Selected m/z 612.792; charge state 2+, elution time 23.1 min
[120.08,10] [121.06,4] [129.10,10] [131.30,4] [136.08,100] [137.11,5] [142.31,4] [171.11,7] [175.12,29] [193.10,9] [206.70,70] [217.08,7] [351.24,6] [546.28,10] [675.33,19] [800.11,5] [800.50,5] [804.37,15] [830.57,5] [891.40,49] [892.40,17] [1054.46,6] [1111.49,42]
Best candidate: IGYSEEEIER [firm, 99%]
Matched intensity: 65%
Bonds covered: 7 of 9
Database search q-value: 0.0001
Taxon: Pyrococcus furiosus
Order taken from the database: E7-E9
Peak labels: 136.08 Imm-Y; 171.11 b2; 175.12 y1; 217.08 internal SE; 546.28 y4; 675.33 y5; 804.37 y6; 891.40 y7; 1054.46 y8; 1111.49 y9

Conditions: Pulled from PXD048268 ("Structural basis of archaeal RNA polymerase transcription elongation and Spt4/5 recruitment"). The sample derives from Pyrococcus furiosus. Sample details: material: His-tag affinity eluate from cell lysate; genotype: His-tagged rpoD (RNA polymerase subunit D); treatment: pulldown bait: His-tagged RNA polymerase; time: 12 hours growth; medium: half-strength SME with yeast extract, peptone, pyruvate; setting: 95 °C, anaerobic. Protein cleavage by trypsin. Instrument = Q Exactive HF.